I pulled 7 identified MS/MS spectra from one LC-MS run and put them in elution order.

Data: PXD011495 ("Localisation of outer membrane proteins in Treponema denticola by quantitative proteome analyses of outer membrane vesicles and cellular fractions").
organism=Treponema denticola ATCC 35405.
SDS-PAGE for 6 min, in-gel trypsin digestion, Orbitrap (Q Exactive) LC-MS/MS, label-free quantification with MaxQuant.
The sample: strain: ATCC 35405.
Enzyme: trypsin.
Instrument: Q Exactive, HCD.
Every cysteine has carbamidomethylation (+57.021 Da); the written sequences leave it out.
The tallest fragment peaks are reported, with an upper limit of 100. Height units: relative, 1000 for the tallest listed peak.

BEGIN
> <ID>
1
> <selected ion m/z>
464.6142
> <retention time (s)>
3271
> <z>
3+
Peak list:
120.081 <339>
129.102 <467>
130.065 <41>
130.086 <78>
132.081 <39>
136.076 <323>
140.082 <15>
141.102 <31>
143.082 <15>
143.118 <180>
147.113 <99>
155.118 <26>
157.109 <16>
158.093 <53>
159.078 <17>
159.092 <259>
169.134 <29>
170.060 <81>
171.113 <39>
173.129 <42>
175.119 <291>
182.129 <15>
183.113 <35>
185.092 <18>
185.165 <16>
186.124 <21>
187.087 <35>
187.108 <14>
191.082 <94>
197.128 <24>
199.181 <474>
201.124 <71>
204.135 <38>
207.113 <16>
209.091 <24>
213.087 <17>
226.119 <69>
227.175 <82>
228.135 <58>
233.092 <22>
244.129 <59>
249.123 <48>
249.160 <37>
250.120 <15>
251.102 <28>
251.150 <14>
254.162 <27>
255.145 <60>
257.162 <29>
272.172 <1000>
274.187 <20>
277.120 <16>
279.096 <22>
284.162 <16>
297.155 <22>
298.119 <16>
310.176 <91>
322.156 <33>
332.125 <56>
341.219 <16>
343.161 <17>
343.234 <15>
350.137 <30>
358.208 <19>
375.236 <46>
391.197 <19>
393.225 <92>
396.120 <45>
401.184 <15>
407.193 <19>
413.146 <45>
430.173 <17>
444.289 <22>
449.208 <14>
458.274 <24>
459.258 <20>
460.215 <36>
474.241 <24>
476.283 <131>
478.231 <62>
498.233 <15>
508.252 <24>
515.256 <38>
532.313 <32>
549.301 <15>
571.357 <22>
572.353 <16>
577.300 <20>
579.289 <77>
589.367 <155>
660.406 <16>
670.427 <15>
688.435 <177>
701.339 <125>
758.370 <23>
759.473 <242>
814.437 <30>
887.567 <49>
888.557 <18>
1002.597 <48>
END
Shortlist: {"IIYDKAVLTTVR": 0.99}
Precursor error: +1.7 ppm
Observed mass: 1390.821 Da
Ion assignments: 175.12 [y1+] | 274.19 [y2+] | 375.24 [y3+] | 476.28 [y4+] | 589.37 [y5+] | 688.44 [y6+] | 759.47 [y7+] | 887.57 [y8+] | 444.29 [y8++] | 1002.60 [y9+] | 227.18 [b2+] | 157.11 [y1-H2O+] | 158.09 [y1-NH3+] | 257.16 [y2-NH3+] | 358.21 [y3-NH3+] | 458.27 [y4-H2O+] | 459.26 [y4-NH3+] | 571.36 [y5-H2O+] | 670.43 [y6-H2O+] | 199.18 [a2+] | 407.19 [internal YDK] | 478.23 [internal YDKA] | 136.08 [imm Y]

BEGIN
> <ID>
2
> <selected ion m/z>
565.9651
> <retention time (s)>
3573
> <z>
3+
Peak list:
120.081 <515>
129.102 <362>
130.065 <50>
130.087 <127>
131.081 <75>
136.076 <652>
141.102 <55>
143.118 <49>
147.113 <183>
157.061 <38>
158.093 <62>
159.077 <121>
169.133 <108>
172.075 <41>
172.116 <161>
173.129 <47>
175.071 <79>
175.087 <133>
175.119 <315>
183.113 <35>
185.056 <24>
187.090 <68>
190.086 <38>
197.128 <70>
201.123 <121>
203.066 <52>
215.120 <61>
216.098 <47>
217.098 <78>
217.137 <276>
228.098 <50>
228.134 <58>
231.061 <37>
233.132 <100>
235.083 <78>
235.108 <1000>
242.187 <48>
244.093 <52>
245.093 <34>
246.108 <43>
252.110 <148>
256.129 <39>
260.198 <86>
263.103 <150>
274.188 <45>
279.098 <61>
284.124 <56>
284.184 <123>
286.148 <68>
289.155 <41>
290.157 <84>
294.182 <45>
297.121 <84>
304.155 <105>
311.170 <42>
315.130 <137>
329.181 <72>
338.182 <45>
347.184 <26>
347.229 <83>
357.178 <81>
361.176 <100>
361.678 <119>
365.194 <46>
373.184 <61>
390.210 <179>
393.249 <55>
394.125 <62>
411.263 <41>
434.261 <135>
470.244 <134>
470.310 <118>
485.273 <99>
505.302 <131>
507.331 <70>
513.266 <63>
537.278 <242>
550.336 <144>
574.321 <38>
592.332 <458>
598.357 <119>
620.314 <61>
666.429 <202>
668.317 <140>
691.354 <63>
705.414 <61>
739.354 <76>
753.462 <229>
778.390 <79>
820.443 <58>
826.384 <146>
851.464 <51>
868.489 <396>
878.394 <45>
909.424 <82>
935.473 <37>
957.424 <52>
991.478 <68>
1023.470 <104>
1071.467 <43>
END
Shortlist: {"IKADGLYDDISASSIK": 0.99}
Precursor error: +0.5 ppm
Observed mass: 1694.873 Da
Ion assignments: 147.11 [y1+] | 260.20 [y2+] | 347.23 [y3+] | 434.26 [y4+] | 505.30 [y5+] | 592.33 [y6+] | 705.41 [y7+] | 820.44 [y8+] | 935.47 [y9+] | 242.19 [b2+] | 485.27 [b5+] | 598.36 [b6+] | 991.48 [b9+] | 129.10 [y1-H2O+] | 130.09 [y1-NH3+] | 574.32 [y6-H2O+] | 228.10 [internal SAS-H2O] | 244.09 [internal ADG] | 246.11 [internal SAS] | 357.18 [internal ADGL] | 394.13 [internal YDD] | 136.08 [imm Y]

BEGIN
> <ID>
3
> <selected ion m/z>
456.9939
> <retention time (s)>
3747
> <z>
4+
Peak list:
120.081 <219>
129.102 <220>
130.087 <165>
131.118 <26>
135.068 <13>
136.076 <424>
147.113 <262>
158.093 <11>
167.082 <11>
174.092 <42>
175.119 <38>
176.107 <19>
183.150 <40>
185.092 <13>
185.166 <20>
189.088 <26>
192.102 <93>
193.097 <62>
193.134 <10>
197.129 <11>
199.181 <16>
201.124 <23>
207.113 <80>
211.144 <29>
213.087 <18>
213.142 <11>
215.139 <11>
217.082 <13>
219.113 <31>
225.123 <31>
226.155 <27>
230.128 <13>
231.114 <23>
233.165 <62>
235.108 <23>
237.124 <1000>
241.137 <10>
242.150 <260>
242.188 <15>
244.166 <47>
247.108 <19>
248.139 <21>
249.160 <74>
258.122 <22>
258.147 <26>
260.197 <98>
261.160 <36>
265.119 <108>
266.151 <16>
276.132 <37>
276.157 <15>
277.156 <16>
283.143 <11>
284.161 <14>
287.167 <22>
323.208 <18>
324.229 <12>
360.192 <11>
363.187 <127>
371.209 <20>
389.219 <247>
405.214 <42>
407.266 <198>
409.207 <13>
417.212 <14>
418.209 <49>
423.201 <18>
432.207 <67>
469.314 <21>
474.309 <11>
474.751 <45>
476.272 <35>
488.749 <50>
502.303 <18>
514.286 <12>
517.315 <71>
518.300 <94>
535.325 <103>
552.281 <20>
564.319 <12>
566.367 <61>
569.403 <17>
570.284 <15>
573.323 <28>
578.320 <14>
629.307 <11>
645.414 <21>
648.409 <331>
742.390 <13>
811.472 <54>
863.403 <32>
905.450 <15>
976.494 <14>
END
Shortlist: {"AYKEFSHLYLPISEK": 0.99}
Precursor error: +0.4 ppm
Observed mass: 1823.946 Da
Ion assignments: 147.11 [y1+] | 276.16 [y2+] | 363.19 [y3+] | 476.27 [y4+] | 573.32 [y5+] | 287.17 [y5++] | 235.11 [b2+] | 863.40 [b7+] | 432.21 [b7++] | 976.49 [b8+] | 488.75 [b8++] | 570.28 [b9++] | 129.10 [y1-H2O+] | 130.09 [y1-NH3+] | 258.15 [y2-H2O+] | 230.13 [y4-NH3++] | 423.20 [b7-H2O++] | 207.11 [a2+] | 324.23 [internal LPI] | 405.21 [internal KEF] | 120.08 [imm F] | 136.08 [imm Y]

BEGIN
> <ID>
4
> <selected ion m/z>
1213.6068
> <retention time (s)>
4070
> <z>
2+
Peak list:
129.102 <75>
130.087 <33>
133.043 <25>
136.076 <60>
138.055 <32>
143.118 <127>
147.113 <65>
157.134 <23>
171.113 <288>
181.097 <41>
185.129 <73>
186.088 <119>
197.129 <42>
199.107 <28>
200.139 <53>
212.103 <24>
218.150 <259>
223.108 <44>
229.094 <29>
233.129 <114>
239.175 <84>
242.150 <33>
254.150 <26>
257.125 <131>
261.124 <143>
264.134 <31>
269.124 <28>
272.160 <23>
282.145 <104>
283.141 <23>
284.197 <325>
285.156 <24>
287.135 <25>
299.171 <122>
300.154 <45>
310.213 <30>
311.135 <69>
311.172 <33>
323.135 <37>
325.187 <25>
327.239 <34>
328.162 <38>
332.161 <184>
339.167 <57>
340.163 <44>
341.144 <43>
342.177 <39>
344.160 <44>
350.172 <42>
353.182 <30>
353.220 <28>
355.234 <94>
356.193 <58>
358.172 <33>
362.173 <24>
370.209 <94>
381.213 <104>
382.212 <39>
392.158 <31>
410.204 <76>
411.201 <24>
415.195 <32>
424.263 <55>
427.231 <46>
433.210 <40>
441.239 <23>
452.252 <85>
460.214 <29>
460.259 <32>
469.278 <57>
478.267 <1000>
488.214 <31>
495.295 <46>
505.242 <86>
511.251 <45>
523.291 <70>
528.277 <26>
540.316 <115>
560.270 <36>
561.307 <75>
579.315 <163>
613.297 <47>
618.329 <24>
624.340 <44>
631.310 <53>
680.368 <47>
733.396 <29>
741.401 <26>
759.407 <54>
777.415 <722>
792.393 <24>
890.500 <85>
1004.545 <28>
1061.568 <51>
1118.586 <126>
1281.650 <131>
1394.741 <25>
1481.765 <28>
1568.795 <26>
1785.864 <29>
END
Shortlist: {"AVIANATGCSSIYGGNLPTTPYAK": 0.99}
Precursor error: +1.8 ppm
Observed mass: 2425.199 Da
Ion assignments: 147.11 [y1+] | 218.15 [y2+] | 381.21 [y3+] | 478.27 [y4+] | 579.32 [y5+] | 680.37 [y6+] | 777.42 [y7+] | 890.50 [y8+] | 1004.55 [y9+] | 1061.57 [y10+] | 1118.59 [y11+] | 1281.65 [y12+] | 1394.74 [y13+] | 1481.77 [y14+] | 1568.80 [y15+] | 1785.86 [y17+] | 171.11 [b2+] | 284.20 [b3+] | 355.23 [b4+] | 469.28 [b5+] | 540.32 [b6+] | 129.10 [y1-H2O+] | 130.09 [y1-NH3+] | 200.14 [y2-H2O+] | 460.26 [y4-H2O+] | 561.31 [y5-H2O+] | 759.41 [y7-H2O+] | 452.25 [b5-NH3+] | 523.29 [b6-NH3+] | 624.34 [b7-NH3+] | 143.12 [a2+] | 327.24 [a4+] | 157.13 [internal IA-CO] | 181.10 [internal PT-H2O] | 185.13 [internal IA] | 186.09 [internal AN] | 199.11 [internal PT] | 229.09 [internal GGN] | 233.13 [internal PY-CO] | 257.13 [internal ANA] | 261.12 [internal PY] | 269.12 [internal NAT-H2O] | 282.15 [internal PTT-H2O] | 285.16 [internal GNL] | 287.14 [internal NAT] | 299.17 [internal IAN] | 300.15 [internal PTT] | 325.19 [internal NLP] | 332.16 [internal PYA] | 342.18 [internal GGNL] | 344.16 [internal TPY-H2O] | 358.17 [internal ANAT] | 362.17 [internal TPY] | 370.21 [internal IANA] | 382.21 [internal GNLP] | 392.16 [internal YGGN] | 433.21 [internal TPYA] | 560.27 [internal PTTPY] | 631.31 [internal PTTPYA] | 133.04 [imm C(cam)] | 136.08 [imm Y]

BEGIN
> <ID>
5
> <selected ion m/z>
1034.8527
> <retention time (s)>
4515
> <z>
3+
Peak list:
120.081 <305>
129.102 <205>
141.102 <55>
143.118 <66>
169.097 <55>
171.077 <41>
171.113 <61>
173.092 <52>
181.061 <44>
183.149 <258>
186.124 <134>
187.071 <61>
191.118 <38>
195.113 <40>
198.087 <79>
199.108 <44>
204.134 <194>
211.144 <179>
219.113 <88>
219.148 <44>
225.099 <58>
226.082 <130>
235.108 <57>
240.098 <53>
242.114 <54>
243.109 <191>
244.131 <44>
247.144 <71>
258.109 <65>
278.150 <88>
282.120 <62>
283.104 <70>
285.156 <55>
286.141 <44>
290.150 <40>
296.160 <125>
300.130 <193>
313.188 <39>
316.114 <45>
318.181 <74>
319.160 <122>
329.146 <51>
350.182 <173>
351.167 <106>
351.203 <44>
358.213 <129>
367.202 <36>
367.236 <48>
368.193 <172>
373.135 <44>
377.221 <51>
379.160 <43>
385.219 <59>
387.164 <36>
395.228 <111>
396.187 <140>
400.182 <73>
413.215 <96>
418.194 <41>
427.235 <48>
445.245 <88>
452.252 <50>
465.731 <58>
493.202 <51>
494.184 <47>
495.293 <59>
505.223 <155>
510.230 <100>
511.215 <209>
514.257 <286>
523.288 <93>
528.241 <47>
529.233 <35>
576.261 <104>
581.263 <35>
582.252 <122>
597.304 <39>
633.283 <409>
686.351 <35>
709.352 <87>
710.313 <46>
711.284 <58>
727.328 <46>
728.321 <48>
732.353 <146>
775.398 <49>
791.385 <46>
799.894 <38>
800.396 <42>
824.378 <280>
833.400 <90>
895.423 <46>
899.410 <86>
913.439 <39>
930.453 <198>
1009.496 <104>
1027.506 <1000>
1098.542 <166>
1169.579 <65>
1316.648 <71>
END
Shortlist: {"QNGIDAEGKPIFSSTAAVFAAPPTVGAGEDGK": 0.99}
Precursor error: +1.8 ppm
Observed mass: 3101.536 Da
Ion assignments: 204.13 [y2+] | 319.16 [y3+] | 505.22 [y5+] | 576.26 [y6+] | 633.28 [y7+] | 732.35 [y8+] | 833.40 [y9+] | 930.45 [y10+] | 465.73 [y10++] | 1027.51 [y11+] | 514.26 [y11++] | 1098.54 [y12+] | 1169.58 [y13+] | 1316.65 [y14+] | 243.11 [b2+] | 300.13 [b3+] | 413.22 [b4+] | 528.24 [b5+] | 728.32 [b7+] | 913.44 [b9+] | 129.10 [y1-H2O+] | 186.12 [y2-H2O+] | 1009.50 [y11-H2O+] | 225.10 [b2-H2O+] | 226.08 [b2-NH3+] | 282.12 [b3-H2O+] | 283.10 [b3-NH3+] | 396.19 [b4-NH3+] | 510.23 [b5-H2O+] | 511.22 [b5-NH3+] | 581.26 [b6-H2O+] | 582.25 [b6-NH3+] | 710.31 [b7-H2O+] | 895.42 [b9-H2O+] | 799.89 [b16-H2O++] | 385.22 [a4+] | 141.10 [internal AP-CO] | 143.12 [internal GI-CO] | 169.10 [internal AP] | 171.11 [internal GI] | 173.09 [internal TA] | 183.15 [internal PI-CO] | 187.07 [internal DA] | 191.12 [internal FA-CO] | 195.11 [internal PP] | 199.11 [internal PT] | 211.14 [internal PI] | 219.11 [internal FA] | 219.15 [internal VF-CO] | 235.11 [internal FS] | 240.10 [internal AEG-H2O] | 244.13 [internal TAA] | 247.14 [internal VF] | 258.11 [internal AEG] | 278.15 [internal PPT-H2O] | 285.16 [internal NGI] | 286.14 [internal GID] | 290.15 [internal FAA] | 296.16 [internal PPT] | 316.11 [internal DAE] | 318.18 [internal AVF] | 358.21 [internal PIF] | 373.14 [internal DAEG] | 395.23 [internal PPTV] | 400.18 [internal NGID] | 445.25 [internal PIFS] | 452.25 [internal PPTVG] | 523.29 [internal PPTVGA] | 120.08 [imm F] | 800.40 [b16-H2O++ iso1]

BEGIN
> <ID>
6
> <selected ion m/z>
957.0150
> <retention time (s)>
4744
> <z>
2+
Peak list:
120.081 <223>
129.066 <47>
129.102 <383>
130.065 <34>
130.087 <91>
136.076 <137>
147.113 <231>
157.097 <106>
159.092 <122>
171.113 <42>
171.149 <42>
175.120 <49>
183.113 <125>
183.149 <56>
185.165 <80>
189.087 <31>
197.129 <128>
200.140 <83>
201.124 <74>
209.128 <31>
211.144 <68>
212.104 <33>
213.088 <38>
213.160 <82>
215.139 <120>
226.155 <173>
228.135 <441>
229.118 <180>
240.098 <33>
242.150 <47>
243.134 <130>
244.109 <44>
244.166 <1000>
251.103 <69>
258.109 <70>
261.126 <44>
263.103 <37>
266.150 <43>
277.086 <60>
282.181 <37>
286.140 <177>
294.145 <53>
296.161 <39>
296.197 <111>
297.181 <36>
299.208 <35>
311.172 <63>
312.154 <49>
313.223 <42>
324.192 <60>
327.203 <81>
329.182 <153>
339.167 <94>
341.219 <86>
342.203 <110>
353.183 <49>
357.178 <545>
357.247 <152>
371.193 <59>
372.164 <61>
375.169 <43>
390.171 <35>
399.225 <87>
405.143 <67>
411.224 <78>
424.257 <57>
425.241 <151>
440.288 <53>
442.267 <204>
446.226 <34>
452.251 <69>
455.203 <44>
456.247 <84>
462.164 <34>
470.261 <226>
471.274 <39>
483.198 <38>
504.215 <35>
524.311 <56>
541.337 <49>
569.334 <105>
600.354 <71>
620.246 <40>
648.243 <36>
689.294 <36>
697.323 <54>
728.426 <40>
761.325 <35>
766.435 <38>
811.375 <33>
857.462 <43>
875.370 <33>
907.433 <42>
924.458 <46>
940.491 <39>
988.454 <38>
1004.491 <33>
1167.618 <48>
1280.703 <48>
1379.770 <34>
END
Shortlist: {"AGVEIVLNLM[Oxidation]EQGWIPK": 0.99}
Precursor error: +1.4 ppm
Observed mass: 1912.015 Da
Ion assignments: 147.11 [y1+] | 244.17 [y2+] | 357.25 [y3+] | 600.35 [y5+] | 1004.49 [y8+] | 129.07 [b2+] | 228.14 [b3+] | 357.18 [b4+] | 470.26 [b5+] | 569.33 [b6+] | 129.10 [y1-H2O+] | 130.09 [y1-NH3+] | 226.16 [y2-H2O+] | 940.49 [y8-CH4SO+] | 1280.70 [y11-CH4SO+] | 1379.77 [y12-CH4SO+] | 339.17 [b4-H2O+] | 452.25 [b5-H2O+] | 1167.62 [b11-H2O+] | 200.14 [a3+] | 329.18 [a4+] | 442.27 [a5+] | 541.34 [a6+] | 286.14 [internal GVE] | 324.19 [internal VEI-H2O] | 327.20 [internal VLN] | 341.22 [internal LNL] | 342.20 [internal VEI] | 372.16 [internal QGW] | 375.17 [internal NLM[Oxidation]] | 390.17 [internal LM[Oxidation]E] | 399.23 [internal GVEI] | 405.14 [internal M[Oxidation]EQ] | 440.29 [internal IVLN] | 462.16 [internal M[Oxidation]EQG] | 504.22 [internal NLM[Oxidation]E] | 159.09 [imm W]

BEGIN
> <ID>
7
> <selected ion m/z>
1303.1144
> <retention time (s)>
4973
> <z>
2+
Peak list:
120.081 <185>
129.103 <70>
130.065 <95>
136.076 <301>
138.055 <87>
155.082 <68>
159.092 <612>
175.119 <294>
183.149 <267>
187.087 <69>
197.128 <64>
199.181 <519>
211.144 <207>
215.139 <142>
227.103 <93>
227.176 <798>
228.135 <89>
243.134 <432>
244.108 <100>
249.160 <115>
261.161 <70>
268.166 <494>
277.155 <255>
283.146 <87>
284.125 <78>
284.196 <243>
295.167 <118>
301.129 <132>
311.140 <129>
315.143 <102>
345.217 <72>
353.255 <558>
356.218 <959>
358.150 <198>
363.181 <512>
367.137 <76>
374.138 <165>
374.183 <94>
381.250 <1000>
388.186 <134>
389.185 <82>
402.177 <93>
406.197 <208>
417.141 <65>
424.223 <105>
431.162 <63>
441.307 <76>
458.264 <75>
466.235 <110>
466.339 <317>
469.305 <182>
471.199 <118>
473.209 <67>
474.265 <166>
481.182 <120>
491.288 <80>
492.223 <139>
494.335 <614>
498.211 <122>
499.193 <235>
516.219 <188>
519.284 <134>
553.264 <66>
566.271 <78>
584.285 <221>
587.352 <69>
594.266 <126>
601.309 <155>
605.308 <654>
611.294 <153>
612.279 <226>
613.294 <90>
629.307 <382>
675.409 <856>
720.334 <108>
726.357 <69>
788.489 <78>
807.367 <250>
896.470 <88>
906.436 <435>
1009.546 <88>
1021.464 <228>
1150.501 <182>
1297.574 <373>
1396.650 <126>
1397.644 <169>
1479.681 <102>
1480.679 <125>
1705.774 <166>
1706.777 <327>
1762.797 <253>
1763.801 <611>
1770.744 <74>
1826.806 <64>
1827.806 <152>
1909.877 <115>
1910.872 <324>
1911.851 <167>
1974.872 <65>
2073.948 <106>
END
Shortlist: {"LLELYFGPEM[Oxidation]VFEDVSDLEGMR": 0.99}
Precursor error: +0.6 ppm
Observed mass: 2604.214 Da
Ion assignments: 175.12 [y1+] | 363.18 [y3+] | 492.22 [y4+] | 605.31 [y5+] | 720.33 [y6+] | 807.37 [y7+] | 906.44 [y8+] | 1021.46 [y9+] | 1150.50 [y10+] | 1297.57 [y11+] | 1396.65 [y12+] | 1826.81 [y16+] | 227.18 [b2+] | 356.22 [b3+] | 469.31 [b4+] | 1479.68 [y13-CH4SO+] | 1705.77 [y15-CH4SO+] | 1762.80 [y16-CH4SO+] | 1909.88 [y17-CH4SO+] | 199.18 [a2+] | 441.31 [a4+] | 284.13 [internal GPE] | 374.14 [internal PEM[Oxidation]] | 388.19 [internal ELY-H2O] | 406.20 [internal ELY] | 424.22 [internal LYF] | 431.16 [internal GPEM[Oxidation]] | 473.21 [internal PEM[Oxidation]V] | 519.28 [internal LELY] | 553.26 [internal ELYF] | 120.08 [imm F] | 136.08 [imm Y] | 1397.64 [y12+ iso1] | 1480.68 [y13-CH4SO+ iso1] | 1706.78 [y15-CH4SO+ iso1]